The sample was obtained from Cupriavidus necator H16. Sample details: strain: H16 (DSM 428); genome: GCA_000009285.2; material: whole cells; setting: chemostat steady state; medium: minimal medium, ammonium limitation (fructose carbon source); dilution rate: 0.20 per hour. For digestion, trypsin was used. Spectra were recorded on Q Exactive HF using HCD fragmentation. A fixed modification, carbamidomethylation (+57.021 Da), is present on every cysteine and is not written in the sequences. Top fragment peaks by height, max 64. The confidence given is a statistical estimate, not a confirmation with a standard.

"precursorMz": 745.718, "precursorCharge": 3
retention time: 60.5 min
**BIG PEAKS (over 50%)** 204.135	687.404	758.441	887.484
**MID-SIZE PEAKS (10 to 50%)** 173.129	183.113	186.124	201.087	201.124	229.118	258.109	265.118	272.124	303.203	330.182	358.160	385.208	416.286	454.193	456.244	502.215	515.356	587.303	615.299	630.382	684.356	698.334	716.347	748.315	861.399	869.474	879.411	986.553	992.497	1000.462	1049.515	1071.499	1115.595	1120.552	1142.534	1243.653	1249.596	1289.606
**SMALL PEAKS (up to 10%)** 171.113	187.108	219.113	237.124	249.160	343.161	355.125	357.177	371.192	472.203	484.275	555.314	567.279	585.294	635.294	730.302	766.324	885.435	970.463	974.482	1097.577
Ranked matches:
1. LDESGITYIGAEVEAGDVLVGK - very strong, 99%
Modifications: none | Explained intensity: 80% | Backbone bonds with an ion: 18 of 21 | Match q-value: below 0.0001 | Source protein: DNA-directed RNA polymerase subunit beta (rpoB, Q0K606) | Measured neutral mass: 2234.132 Da | Stretches of unproven order: L1-D2, S4-G5, G21-K22
Peak assignments: y9 at 887.484, y7 at 687.404, y8 at 758.441, y2 at 204.135, y10 at 986.553, b2 at 229.118, y3 at 303.203, a2 at 201.124, y13 at 1243.653, b8 at 879.411, y4 at 416.286, y5 at 515.356, b8-H2O at 861.399, int GAE at 258.109, b6 at 615.299, b12 at 1249.596, b9 at 992.497, y11 at 1115.595, int AE at 201.087, b5 at 502.215, y9-H2O at 869.474, b7 at 716.347, b10 at 1049.515, int GDVL at 385.208, b7-H2O at 698.334, b11 at 1120.552, y6 at 630.382, int GDV at 272.124, int TY at 265.118, a6 at 587.303, b3 at 358.160, y2-H2O at 186.124, int GAEV at 357.177, int IGAE at 371.192, b9-H2O at 974.482, int GI at 171.113, y11-H2O at 1097.577, y2-NH3 at 187.108, int TY-CO at 237.124, int AGDV at 343.161
Likely also present: VTFAADTLFDFDK (2+, m/z 745.36): y7 at 885.435, y8 at 1000.462, y9 at 1071.499, y10 at 1142.534, y11 at 1289.606